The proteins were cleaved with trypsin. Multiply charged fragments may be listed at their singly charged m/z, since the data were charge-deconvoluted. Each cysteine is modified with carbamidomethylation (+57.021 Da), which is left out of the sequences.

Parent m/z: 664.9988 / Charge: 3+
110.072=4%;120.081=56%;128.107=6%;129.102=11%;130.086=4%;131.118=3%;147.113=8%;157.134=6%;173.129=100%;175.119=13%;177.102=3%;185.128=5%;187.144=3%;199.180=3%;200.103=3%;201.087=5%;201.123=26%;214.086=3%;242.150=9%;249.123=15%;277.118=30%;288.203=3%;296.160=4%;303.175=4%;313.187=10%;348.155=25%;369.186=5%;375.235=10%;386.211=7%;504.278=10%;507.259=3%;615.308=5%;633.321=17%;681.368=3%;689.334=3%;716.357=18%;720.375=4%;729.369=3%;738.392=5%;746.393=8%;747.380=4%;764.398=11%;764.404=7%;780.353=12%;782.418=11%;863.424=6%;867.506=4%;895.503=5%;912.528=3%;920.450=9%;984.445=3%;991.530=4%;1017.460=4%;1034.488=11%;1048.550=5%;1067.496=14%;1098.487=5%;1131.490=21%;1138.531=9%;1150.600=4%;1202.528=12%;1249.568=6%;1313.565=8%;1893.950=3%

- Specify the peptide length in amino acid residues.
  Residues: 17.

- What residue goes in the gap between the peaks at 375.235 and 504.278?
  A gap of 129.043 fits glutamate (E), residue mass 129.043.

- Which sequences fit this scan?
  {"QTRPPTTLNGFM[+15.9949]EESLR": 0.99}

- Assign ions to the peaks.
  {"imm(F)": 120.081, "y1": 175.119, "y2": 288.203, "internal-PPT": 296.160, "b3-NH3": 369.186, "y3": 375.235, "b3": 386.211, "y4": 504.278, "y5-H2O": 615.308, "y5": 633.321, "b6": 681.368, "y6-CH4SO": 716.357, "b7-H2O": 764.404, "y6": 780.353, "b7": 782.418, "y7-CH4SO": 863.424, "a8": 867.506, "b8": 895.503, "y8-CH4SO": 920.450, "y8": 984.445, "b9-H2O": 991.530, "y9-CH4SO": 1034.488, "b10-H2O": 1048.550, "y9": 1098.487}

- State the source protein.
  BCL2-associated athanogene 6 (LOC118268583, A0A9R0D3S9, Spodoptera frugiperda), residues 1208 to 1224; number of other genes with the same peptide: 1.

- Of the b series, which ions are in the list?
  b3, b6, b7 and b8.

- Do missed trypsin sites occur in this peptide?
  Zero.

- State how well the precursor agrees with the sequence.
  Against the calculated m/z of 664.9984, the error is +0.5 ppm.